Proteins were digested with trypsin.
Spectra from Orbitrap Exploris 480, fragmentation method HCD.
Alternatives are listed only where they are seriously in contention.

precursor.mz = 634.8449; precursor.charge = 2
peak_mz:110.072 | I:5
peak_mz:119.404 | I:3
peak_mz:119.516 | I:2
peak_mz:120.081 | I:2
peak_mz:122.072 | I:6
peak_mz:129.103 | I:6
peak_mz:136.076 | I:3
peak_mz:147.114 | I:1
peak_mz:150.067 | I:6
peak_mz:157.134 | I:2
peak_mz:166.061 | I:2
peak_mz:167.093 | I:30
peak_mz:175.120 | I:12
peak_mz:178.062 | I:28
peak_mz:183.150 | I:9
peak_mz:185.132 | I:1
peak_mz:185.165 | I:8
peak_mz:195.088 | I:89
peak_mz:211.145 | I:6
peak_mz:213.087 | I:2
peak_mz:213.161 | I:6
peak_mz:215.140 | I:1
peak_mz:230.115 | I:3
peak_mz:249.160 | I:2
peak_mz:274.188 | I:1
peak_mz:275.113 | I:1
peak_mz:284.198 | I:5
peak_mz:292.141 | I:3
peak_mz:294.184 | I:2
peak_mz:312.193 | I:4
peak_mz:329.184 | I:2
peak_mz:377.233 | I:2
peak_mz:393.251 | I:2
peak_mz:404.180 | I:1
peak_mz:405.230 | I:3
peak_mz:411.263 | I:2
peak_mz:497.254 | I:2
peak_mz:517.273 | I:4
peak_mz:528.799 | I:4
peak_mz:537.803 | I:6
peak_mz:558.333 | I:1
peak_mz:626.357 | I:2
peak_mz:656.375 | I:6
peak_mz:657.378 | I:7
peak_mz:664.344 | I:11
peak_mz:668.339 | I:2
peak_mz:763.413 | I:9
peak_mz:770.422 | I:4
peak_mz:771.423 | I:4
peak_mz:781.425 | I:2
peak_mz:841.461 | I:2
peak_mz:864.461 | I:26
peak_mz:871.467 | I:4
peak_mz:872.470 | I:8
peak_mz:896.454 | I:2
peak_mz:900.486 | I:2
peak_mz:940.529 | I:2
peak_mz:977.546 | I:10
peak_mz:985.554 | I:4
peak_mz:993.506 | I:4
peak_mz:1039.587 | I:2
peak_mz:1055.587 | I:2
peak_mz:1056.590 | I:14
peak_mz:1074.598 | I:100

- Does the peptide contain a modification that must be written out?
  The answer is no.

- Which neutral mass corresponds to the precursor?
  The value is 1267.675 Da, the product of (m/z − 1.00728) and 2.

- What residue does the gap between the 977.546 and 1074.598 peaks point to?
  gap=97.052; residue=proline (P); residue mass=97.053

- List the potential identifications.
  GHPLTVFLNDR, 99%

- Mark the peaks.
  imm(H) (110.072), imm(F) (120.081), a2 (167.093), y1 (175.120), int. PL-CO (183.150), b2 (195.088), int. PL (211.145), int. LT (215.140), b3 (292.141), int. PLT-H2O (294.184), int. PLT (312.193), a4 (377.233), b4 (405.230), int. PLTV (411.263), y4 (517.273), y9-H2O^2 (528.799), y9^2 (537.803), int. PLTVF (558.333), y5 (664.344), y6 (763.413), y7 (864.461), y8 (977.546), y9-H2O (1056.590), y9 (1074.598)
Likely also present: VIALTNPGVEVR [z=2] - b2 (213.161), y2 (274.188), b3 (284.198), y6 (656.375), y7 (770.422), y8 (871.467), y10 (1055.587)